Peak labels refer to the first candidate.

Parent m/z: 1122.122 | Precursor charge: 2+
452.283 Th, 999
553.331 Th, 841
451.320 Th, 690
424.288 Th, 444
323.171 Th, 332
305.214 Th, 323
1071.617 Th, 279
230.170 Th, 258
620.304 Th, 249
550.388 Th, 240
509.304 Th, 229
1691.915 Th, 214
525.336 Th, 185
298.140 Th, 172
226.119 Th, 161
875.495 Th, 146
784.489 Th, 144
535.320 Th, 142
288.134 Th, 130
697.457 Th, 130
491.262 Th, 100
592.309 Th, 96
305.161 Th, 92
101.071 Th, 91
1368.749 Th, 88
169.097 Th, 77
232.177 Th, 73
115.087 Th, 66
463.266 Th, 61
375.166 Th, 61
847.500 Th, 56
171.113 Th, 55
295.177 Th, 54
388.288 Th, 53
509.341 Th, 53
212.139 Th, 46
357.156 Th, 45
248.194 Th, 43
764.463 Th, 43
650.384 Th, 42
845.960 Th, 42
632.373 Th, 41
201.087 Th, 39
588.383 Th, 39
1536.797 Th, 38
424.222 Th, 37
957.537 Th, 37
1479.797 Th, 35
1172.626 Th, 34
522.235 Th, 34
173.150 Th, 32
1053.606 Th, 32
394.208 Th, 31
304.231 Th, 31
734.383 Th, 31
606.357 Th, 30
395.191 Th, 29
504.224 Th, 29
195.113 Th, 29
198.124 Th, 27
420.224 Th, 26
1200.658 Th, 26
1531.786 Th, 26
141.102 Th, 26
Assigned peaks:
- 451.320: y1
- 550.388: y2
- 697.457: y3
- 784.489: y4
- 1071.617: y6
- 1200.658: y7
- 1368.749: y9
- 845.960: y12^2
- 452.283: b1
- 553.331: b2
- 650.384: b3
- 875.495: b5
- 1172.626: b8
- 957.537: y5-NH3
- 1053.606: y6-H2O
- 535.320: b2-H2O
- 632.373: b3-H2O
- 424.288: a1
- 525.336: a2
- 847.500: a5
- 141.102: int PA-CO
- 169.097: int PA
- 195.113: int PP
- 198.124: int PQ-CO
- 201.087: int AE
- 226.119: int PQ
- 288.134: int PW[Trp->Kynurenin]
- 298.140: int PAE
- 323.171: int PPQ
- 357.156: int PW[Trp->Kynurenin]S-H2O
- 375.166: int PW[Trp->Kynurenin]S
- 394.208: int PQPA
- 395.191: int PAEP
- 420.224: int PPQP
- 424.222: int TPPQ
- 491.262: int PPQPA
- 522.235: int PW[Trp->Kynurenin]SF
- 620.304: int PPQPAE
- 101.071: imm(Q)
- 305.214: tag ion
ID: [TMTpro]-FTPPQPAEPW[Trp->Kynurenin]SFVK[TMTpro] (probable)
Chemical formula: C95[13C]14H161N19[15N]4O27
Monoisotopic mass: 2242.2283 Da
Share of listed intensity explained: 79%
Bonds covered: 10 of 13
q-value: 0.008
Protein: Liver carboxylesterase 1 (CES1, P23141)
Species: Homo sapiens
Measured neutral mass: 2242.229 Da
Residues whose order the peaks leave open: P4-Q5, P6-A7, P9-W10

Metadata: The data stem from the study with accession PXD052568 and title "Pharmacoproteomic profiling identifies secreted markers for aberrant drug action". Organism(s): Homo sapiens. Secretome or cell samples prepared by SP3 with trypsin/LysC digestion, TMT or TMTpro labelling, and high-pH reversed-phase fractionation. Nano-LC C18 (50 cm) separation, data-dependent HCD on Q Exactive or Orbitrap Fusion Lumos. Conditions of this sample: strain: HepaRG. The protein sample was treated with trypsin for digestion.